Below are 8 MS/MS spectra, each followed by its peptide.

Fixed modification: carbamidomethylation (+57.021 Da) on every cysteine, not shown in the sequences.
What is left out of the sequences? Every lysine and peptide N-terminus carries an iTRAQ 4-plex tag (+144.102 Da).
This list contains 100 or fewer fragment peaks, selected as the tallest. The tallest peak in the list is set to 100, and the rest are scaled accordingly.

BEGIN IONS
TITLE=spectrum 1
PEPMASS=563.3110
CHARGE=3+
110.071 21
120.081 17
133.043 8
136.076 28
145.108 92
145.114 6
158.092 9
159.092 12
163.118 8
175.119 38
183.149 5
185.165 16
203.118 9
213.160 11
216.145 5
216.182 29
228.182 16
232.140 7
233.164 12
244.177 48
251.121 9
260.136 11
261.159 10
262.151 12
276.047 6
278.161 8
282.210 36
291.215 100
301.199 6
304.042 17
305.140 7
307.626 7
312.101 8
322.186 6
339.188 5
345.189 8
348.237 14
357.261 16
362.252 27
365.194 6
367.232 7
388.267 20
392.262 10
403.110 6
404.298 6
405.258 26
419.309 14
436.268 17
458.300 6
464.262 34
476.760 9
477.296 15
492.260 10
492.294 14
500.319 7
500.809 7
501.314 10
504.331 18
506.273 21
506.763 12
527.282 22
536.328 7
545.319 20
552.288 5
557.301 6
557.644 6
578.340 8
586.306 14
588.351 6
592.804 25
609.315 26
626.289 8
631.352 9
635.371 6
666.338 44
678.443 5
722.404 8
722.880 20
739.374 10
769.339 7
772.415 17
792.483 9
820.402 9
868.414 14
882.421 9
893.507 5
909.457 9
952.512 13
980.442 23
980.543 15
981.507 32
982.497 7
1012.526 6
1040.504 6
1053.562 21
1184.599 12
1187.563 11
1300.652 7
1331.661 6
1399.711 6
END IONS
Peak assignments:
291.215  y1 +K
282.210  y2^2 +K
678.443  y3 +D
792.483  y4 +N
952.512  y5 +C
476.760  y5^2
1053.562  y6 +T
527.282  y6^2
1184.599  y7 +M
592.804  y7^2
1331.661  y8 +F
666.338  y8^2
722.880  y9^2 +I
244.177  b1 +V
357.261  b2 +I
504.331  b3 +F
635.371  b4 +M
216.182  a1
120.081  imm F
133.043  imm C(cam)
145.108  cleaved tag
Rank 1: VIFMTCNDKK
Probability correct: 0.99
Could also be: n/a
Molecular formula: C66[13C]9H126N17[15N]3O19S2
Protein: Inactive ribonuclease-like protein 10 (Rnase10, E9QPU5)

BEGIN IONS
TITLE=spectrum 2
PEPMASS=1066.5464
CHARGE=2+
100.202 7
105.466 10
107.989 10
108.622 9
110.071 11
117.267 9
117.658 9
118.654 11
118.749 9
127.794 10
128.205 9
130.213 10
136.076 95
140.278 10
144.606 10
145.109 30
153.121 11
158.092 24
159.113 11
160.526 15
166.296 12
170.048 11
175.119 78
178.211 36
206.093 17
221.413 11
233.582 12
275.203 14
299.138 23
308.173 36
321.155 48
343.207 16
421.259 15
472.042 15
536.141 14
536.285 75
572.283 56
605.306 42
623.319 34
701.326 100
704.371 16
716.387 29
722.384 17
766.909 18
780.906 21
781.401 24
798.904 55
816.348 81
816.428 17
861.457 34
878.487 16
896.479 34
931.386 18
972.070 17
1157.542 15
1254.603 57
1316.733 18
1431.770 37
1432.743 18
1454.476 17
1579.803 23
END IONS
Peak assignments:
175.119  y1 +R
572.283  y4 +AYY
701.326  y5 +E
816.348  y6 +D
931.386  y7 +D
1157.542  y9 +LL
1254.603  y10 +P
798.904  y13^2 +SVR
308.173  b1 +Y
421.259  b2 +L
536.285  b3 +D
623.319  b4 +S
722.384  b5 +V
878.487  b6 +R
1316.733  b10
1431.770  b11 +D
716.387  b11^2
780.906  b12^2 +E
816.428  b13^2 +A
158.092  y1-NH3
321.155  y2-NH3
605.306  b4-H2O
704.371  b5-H2O
861.457  b6-NH3
343.207  internal SVR
136.076  imm Y
145.109  cleaved tag
781.401  b12^2 isotope
Rank 1: YLDSVRPLLDDEAYYR
Probability correct: 0.99
Could also be: n/a
Molecular formula: C94[13C]3H146N23[15N]O30
Protein: Carnitine O-palmitoyltransferase 1, muscle isoform (Cpt1b, Q924X2)

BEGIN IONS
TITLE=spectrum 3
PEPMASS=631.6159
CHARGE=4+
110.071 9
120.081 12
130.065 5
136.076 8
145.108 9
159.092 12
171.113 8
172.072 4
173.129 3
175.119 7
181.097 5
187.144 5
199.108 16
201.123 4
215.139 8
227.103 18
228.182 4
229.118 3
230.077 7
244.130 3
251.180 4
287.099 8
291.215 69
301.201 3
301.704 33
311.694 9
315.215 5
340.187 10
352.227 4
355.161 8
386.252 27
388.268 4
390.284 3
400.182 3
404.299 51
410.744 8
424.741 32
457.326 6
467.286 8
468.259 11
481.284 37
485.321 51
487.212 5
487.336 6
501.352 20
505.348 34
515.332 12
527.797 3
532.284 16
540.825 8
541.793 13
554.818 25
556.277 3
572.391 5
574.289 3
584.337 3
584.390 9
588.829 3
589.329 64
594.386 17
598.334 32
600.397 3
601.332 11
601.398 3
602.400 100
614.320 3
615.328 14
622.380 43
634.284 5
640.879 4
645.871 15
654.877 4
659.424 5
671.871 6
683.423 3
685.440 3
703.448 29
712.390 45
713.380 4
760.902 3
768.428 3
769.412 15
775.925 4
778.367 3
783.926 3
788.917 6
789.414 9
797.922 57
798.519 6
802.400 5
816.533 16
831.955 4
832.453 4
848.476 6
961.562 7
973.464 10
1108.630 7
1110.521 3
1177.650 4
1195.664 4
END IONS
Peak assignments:
291.215  y1 +K
404.299  y2 +L
505.348  y3 +T
602.400  y4 +P
301.704  y4^2
703.448  y5 +T
352.227  y5^2
816.533  y6 +L
315.215  b2 +GI
386.252  b3 +A
485.321  b4 +V
622.380  b5 +H
311.694  b5^2
848.476  b7 +PE
424.741  b7^2
961.562  b8 +L
481.284  b8^2
1108.630  b9 +F
554.818  b9^2
1195.664  b10 +S
598.334  b10^2
654.877  b11^2 +I
712.390  b12^2 +D
769.412  b13^2 +N
797.922  b14^2 +G
487.336  y3-H2O
584.390  y4-H2O
685.440  y5-H2O
798.519  y6-H2O
1177.650  b10-H2O
589.329  b10-H2O^2
645.871  b11-H2O^2
760.902  b13-NH3^2
788.917  b14-H2O^2
789.414  b14-NH3^2
457.326  a4
594.386  a5
171.113  internal AV
172.072  internal NG
173.129  internal SI-CO
181.097  internal TP-H2O
187.144  internal LT-CO
199.108  internal TP
201.123  internal SI
215.139  internal LT
227.103  internal PE
229.118  internal ID
230.077  internal DN
287.099  internal DNG
340.187  internal PEL
400.182  internal IDNG
574.289  internal PELFS
110.071  imm H
120.081  imm F
145.108  cleaved tag
Rank 1: GIAVHPELFSIDNGLLTPTLK
Probability correct: 0.99
Could also be: n/a
Molecular formula: C111[13C]6H191N27[15N]2O32
Protein: Long-chain-fatty-acid--CoA ligase 1 (Acsl1, P41216)

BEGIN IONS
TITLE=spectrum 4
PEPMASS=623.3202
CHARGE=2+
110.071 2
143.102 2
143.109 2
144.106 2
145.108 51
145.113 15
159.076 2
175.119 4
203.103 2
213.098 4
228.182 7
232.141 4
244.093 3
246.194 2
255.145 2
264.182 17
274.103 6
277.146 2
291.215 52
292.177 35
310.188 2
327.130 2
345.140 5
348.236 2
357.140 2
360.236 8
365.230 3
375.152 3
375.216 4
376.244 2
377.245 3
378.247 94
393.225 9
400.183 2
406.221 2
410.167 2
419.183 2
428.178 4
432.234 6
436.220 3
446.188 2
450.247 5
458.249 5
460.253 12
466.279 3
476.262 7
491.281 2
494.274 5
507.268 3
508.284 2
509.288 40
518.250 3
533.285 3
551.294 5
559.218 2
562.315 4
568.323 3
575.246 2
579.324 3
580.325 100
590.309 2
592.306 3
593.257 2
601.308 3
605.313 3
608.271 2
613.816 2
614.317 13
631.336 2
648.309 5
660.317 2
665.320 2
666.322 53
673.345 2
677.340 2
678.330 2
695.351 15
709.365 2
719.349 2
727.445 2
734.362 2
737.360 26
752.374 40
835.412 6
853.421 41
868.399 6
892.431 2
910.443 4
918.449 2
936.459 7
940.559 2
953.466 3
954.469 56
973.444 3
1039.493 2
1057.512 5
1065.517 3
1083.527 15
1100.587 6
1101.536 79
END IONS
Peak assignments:
291.215  y1 +K
378.247  y2 +S
509.288  y3 +M
580.325  y4 +A
695.351  y5 +D
752.374  y6 +G
853.421  y7 +T
954.469  y8 +T
292.177  b1 +F
393.225  b2 +T
494.274  b3 +T
551.294  b4 +G
666.322  b5 +D
737.360  b6 +A
868.399  b7 +M
360.236  y2-H2O
491.281  y3-H2O
562.315  y4-H2O
677.340  y5-H2O
678.330  y5-NH3
734.362  y6-H2O
835.412  y7-H2O
936.459  y8-H2O
375.216  b2-H2O
476.262  b3-H2O
533.285  b4-H2O
648.309  b5-H2O
719.349  b6-H2O
264.182  a1
365.230  a2
466.279  a3
709.365  a6
614.317  precursor-H2O^2
159.076  internal TG
203.103  internal TT
244.093  internal GDA
274.103  internal TGD
345.140  internal TGDA
375.152  internal TTGD
145.108  cleaved tag
Rank 1: FTTGDAMSK
Probability correct: 0.99
Could also be: n/a
Molecular formula: C48[13C]6H88N12[15N]2O17S
Protein: Coactosin-like protein (Cotl1, Q9CQI6)

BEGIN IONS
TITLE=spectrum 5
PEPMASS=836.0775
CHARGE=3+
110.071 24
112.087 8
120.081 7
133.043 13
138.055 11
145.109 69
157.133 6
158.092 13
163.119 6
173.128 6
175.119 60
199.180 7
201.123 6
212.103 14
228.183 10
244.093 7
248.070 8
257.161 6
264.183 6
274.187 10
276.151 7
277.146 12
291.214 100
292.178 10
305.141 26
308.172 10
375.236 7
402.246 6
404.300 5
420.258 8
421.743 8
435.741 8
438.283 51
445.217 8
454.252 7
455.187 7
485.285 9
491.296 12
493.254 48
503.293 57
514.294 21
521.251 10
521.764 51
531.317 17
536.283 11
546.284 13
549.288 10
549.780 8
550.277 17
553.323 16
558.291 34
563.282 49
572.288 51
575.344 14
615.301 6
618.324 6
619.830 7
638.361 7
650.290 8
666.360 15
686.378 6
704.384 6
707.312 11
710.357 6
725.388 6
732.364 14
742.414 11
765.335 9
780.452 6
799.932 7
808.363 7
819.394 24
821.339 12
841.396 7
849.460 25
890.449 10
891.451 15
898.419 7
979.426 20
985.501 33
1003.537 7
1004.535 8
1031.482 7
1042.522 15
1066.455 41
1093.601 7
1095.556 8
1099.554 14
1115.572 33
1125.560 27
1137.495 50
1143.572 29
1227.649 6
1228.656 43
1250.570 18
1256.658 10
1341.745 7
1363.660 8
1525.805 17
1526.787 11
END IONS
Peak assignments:
175.119  y1 +R
274.187  y2 +V
375.236  y3 +T
503.293  y4 +Q
618.324  y5 +D
732.364  y6 +N
819.394  y7 +S
979.426  y8 +C
1066.455  y9 +S
1137.495  y10 +A
1250.570  y11 +I
1363.660  y12 +L
276.151  b1 +M
531.317  b3 +VR
742.414  b5 +PN
435.741  b6^2 +Q
985.501  b7 +D
493.254  b7^2
1042.522  b8 +G
521.764  b8^2
1143.572  b9 +T
572.288  b9^2
1256.658  b10 +L
158.092  y1-NH3
257.161  y2-NH3
485.285  y4-H2O
514.294  b3-NH3
725.388  b5-NH3
1125.560  b9-H2O
563.282  b9-H2O^2
619.830  b10-H2O^2
1115.572  a9
1228.656  a10
173.128  internal TV-CO
201.123  internal TV
212.103  internal PN
244.093  internal QD
248.070  internal SC
455.187  internal PNQD
112.087  imm R-NH3
133.043  imm C(cam)
145.109  cleaved tag
Rank 1: MVRPNQDGTLIASCSNDQTVR
Probability correct: 0.99
Could also be: n/a
Molecular formula: C98[13C]3H172N33[15N]O36S2
Protein: Platelet-activating factor acetylhydrolase IB subunit beta (Pafah1b1, P63005)

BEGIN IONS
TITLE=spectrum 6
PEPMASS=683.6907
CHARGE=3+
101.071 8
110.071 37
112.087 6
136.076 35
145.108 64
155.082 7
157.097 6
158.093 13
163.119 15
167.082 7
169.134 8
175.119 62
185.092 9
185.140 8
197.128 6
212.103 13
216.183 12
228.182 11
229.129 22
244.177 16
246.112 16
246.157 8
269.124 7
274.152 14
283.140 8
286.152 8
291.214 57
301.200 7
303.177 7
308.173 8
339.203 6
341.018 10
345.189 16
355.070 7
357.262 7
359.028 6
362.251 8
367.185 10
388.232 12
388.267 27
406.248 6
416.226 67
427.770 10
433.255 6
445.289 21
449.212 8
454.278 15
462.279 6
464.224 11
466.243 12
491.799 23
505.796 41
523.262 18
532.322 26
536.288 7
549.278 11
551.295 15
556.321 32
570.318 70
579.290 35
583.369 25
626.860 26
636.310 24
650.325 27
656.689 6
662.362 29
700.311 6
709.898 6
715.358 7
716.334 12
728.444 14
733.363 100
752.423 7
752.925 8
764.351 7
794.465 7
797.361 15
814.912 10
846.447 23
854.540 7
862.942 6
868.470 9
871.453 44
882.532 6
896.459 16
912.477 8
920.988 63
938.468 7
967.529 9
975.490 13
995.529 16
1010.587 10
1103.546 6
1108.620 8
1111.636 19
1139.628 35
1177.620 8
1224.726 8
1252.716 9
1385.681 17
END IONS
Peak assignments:
175.119  y1 +R
303.177  y2 +Q
466.243  y3 +Y
700.311  y5 +SM(+15.99)
797.361  y6 +P
244.177  b1 +V
357.262  b2 +L
406.248  b6^2
882.532  b7 +A
1010.587  b8 +Q
505.796  b8^2
1139.628  b9 +E
570.318  b9^2
1252.716  b10 +L
626.860  b10^2
158.093  y1-NH3
286.152  y2-NH3
449.212  y3-NH3
549.278  y4-CH4SO
636.310  y5-CH4SO
733.363  y6-CH4SO
846.447  y7-CH4SO
975.490  y8-CH4SO
1103.546  y9-CH4SO
1385.681  y12-CH4SO
716.334  y12-H2O^2
583.369  b4-NH3
794.465  b6-NH3
433.255  b7-NH3^2
709.898  b12-H2O^2
216.183  a1
1111.636  a9
1224.726  a10
662.362  precursor-CH4SO^3
283.140  internal PNA
454.278  internal LSRP
101.071  imm Q
112.087  imm R-NH3
136.076  imm Y
145.108  cleaved tag
Rank 1: VLSRPNAQELPSM(+15.99)YQR
Probability correct: 0.99
Could also be: n/a
Molecular formula: C85[13C]3H145N26[15N]O27S
Protein: Prohibitin-2 (Phb2, O35129)

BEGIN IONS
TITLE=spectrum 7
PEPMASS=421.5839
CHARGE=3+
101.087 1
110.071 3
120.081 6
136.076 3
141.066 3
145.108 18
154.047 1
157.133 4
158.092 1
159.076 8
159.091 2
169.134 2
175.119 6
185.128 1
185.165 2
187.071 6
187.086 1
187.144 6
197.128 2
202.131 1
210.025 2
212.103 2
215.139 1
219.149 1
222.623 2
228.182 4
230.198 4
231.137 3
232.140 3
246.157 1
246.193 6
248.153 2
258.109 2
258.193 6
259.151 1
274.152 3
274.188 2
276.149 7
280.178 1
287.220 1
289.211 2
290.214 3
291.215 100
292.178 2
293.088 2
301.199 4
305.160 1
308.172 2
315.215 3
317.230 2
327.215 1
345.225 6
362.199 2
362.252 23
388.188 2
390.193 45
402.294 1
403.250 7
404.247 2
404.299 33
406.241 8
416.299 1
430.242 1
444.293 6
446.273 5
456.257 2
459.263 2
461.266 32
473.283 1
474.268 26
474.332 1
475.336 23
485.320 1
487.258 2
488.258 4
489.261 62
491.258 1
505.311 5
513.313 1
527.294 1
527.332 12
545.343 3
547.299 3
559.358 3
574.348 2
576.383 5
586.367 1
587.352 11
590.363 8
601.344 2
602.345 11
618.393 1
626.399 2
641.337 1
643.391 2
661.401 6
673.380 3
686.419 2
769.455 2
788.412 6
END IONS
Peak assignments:
291.215  y1 +K
404.299  y2 +L
475.336  y3 +A
590.363  y4 +D
661.401  y5 +A
276.149  b1 +M
390.193  b2 +N
489.261  b3 +V
602.345  b4 +L
673.380  b5 +A
788.412  b6 +D
274.188  y1-NH3
643.391  y5-H2O
248.153  a1
362.199  a2
461.266  a3
574.348  a4
157.133  internal LA-CO
159.076  internal AD-CO
185.128  internal LA
187.071  internal AD
258.109  internal ADA
145.108  cleaved tag
Rank 1: MNVLADALK
Probability correct: 0.99
Could also be: n/a
Molecular formula: C50[13C]6H99N13[15N]2O15S
Protein: Small ribosomal subunit protein uS8 (Rps15a, P62245)

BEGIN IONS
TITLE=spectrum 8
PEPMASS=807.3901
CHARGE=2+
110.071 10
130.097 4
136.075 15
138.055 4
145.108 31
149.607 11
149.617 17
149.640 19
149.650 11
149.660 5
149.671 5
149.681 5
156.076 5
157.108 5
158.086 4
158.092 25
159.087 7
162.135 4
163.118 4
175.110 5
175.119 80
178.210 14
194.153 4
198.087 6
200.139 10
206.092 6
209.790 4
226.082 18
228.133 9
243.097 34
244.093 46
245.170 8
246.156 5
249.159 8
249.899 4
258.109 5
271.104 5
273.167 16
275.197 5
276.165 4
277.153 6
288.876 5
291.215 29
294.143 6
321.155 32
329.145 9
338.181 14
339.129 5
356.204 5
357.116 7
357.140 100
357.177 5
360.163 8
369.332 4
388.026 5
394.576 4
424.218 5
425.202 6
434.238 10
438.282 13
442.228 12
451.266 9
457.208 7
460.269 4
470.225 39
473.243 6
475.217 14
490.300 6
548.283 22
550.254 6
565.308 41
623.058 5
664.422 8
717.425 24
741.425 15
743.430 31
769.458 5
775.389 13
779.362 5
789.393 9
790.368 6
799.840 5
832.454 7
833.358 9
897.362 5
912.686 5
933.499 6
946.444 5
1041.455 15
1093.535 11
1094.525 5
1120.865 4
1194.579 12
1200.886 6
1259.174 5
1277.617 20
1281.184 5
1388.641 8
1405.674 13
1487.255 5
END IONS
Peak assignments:
175.119  y1 +R
276.165  y2 +T
490.300  y4 +TL
717.425  y6 +IN
832.454  y7 +D
933.499  y8 +T
1093.535  y9 +C
1194.579  y10 +T
273.167  b1 +Q
897.362  b6
157.108  y1-H2O
158.092  y1-NH3
1277.617  y11-CH4SO
356.204  b2-CH4SO
833.358  b6-CH4SO
946.444  b7-CH4SO
245.170  a1
775.389  precursor-CH4SO^2
145.108  cleaved tag
Rank 1: QM(+15.99)TCTDINTLTR
Probability correct: 0.99
Could also be: n/a
Molecular formula: C61[13C]3H112N19[15N]O24S2

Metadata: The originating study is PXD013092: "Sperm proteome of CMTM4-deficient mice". This sample is of Mus musculus origin. Sample details: material: sperm; itraq mix: Cmtm4 knockout and wild type. The protein sample was treated with trypsin for digestion. The peptides were measured on Q Exactive.